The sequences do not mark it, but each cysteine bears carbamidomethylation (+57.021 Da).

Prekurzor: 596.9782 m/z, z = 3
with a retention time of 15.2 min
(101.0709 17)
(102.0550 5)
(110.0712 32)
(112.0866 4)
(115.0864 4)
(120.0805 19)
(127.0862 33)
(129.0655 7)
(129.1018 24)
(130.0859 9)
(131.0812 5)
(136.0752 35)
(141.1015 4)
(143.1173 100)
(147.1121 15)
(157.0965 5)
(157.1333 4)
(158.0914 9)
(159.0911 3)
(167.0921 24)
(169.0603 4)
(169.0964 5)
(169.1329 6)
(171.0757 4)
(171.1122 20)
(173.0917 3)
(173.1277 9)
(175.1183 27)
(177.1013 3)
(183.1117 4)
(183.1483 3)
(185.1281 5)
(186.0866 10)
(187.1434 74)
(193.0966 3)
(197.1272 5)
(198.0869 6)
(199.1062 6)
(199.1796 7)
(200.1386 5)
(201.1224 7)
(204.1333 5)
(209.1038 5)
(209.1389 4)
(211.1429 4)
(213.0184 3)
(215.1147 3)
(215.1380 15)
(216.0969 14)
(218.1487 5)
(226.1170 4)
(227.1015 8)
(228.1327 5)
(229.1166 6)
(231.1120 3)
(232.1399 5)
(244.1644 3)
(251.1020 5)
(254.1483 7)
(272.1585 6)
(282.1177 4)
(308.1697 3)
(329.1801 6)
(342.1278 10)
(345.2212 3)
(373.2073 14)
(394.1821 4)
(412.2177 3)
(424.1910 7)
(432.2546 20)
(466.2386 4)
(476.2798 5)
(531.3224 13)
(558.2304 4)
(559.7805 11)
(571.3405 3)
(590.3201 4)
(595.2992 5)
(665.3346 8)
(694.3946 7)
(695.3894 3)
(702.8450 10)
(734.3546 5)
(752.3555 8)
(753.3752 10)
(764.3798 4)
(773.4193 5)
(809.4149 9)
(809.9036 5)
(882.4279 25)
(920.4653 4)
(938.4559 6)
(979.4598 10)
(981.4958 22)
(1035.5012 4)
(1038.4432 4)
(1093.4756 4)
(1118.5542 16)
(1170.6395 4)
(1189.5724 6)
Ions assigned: y1 +R at 175.12; y4 +STI at 476.28; y5 +N at 590.32; y7 +EY at 882.43; y8 +V at 981.50; y9 +H at 1118.55; y9^2+ at 559.78; y10^2+ +A at 595.30; y12^2+ +NT at 702.85; y14^2+ +TI at 809.90; b2 +GI at 171.11; b3 +T at 272.16; y1-NH3 at 158.09; b3-H2O at 254.15; a2 at 143.12; a3 at 244.16; int AHV at 308.17; int TIN at 329.18; int NTAH at 424.19; imm. E at 102.06; imm. H at 110.07; imm. R-NH3 at 112.09; imm. Y at 136.08
Top hit: GITINTAHVEYNSTIR, probability 99%
Mods: none
Monoisotopic mass: 1787.9166 Da
Precursor error: -2.1 ppm
Intensity explained: 37%
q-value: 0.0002
Order not shown by the fragments: G1-I2, N5-T6, E10-Y11, S13-I15

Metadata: The proteins were cleaved with trypsin. Fragmentation was carried out by HCD, with Q Exactive HF as the instrument.